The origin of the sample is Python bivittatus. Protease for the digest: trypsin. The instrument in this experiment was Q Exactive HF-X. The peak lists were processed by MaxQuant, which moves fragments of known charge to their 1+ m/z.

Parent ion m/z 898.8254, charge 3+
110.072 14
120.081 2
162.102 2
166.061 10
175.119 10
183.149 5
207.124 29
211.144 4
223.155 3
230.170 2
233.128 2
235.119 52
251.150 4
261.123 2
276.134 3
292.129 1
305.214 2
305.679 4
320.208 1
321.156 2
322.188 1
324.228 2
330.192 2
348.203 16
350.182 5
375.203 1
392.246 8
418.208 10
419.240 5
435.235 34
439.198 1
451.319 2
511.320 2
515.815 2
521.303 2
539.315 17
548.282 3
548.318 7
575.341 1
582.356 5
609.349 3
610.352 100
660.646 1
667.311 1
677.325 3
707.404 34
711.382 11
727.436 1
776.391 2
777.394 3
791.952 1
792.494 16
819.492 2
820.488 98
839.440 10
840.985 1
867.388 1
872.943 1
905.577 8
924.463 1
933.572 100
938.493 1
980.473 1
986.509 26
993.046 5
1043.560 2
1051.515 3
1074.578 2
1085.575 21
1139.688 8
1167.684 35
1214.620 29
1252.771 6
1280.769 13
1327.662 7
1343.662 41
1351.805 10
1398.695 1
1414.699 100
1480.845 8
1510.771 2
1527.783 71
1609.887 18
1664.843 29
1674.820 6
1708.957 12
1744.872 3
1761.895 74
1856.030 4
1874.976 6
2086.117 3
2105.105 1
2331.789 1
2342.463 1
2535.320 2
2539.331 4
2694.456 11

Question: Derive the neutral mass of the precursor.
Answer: Applying (m/z − 1.00728) × 3 yields 2693.454 Da.

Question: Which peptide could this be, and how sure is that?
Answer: [+304.2071]-SFAPILPHLAEEVFQYIPYR
Match confidence: very strong
Also possible: none

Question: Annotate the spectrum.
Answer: 1414.699 y11, 933.572 b6, 610.352 b3, 820.488 b5, 1761.895 y14, 1527.783 y12, 235.119 internal PH, 1343.662 y10, 1167.684 b8, 707.404 b4, 435.235 y3, 1214.620 y9, 1664.843 y13, 207.124 internal PH-CO, 986.509 y7, 1085.575 y8, 1609.887 b12, 539.315 b2, 792.494 a5, 348.203 internal LPH, 110.072 imm. H, 1280.769 b9, 1708.957 b13, 711.382 y5, 2694.456 parent, 418.208 y3-NH3, 839.440 y6, 1351.805 b10, 175.119 y1, 1139.688 a8, 905.577 a6, 392.246 b1, 1480.845 b11, 548.318 y4, 1874.976 y15, 1252.771 a9, 582.356 a3, 419.240 internal PHLA, 183.149 internal PI-CO, 251.150 internal HL, 211.144 internal PI, 1856.030 b14, 548.282 internal PHLAE, 223.155 internal HL-CO, 677.325 internal PHLAEE, 1744.872 y14-NH3, 276.134 internal FQ, 511.320 a2, 305.214 cleaved tag, 324.228 internal PIL, 120.081 imm. F, 233.128 internal PY-CO, 261.123 internal PY, 521.303 b2-H2O, 321.156 y2-NH3, 439.198 internal FQY, 292.129 internal QY, 322.188 internal HLA, 375.203 internal VFQ, 575.341 b8-H2O++, 872.943 y14-NH3++

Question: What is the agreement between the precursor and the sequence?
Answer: The calculated m/z is 898.8253, so the error is +0.1 ppm.

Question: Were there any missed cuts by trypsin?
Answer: No site was missed.

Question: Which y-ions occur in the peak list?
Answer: y1, y3, y4, y5, y6, y7, y8, y9, y10, y11, y12, y13, y14 and y15.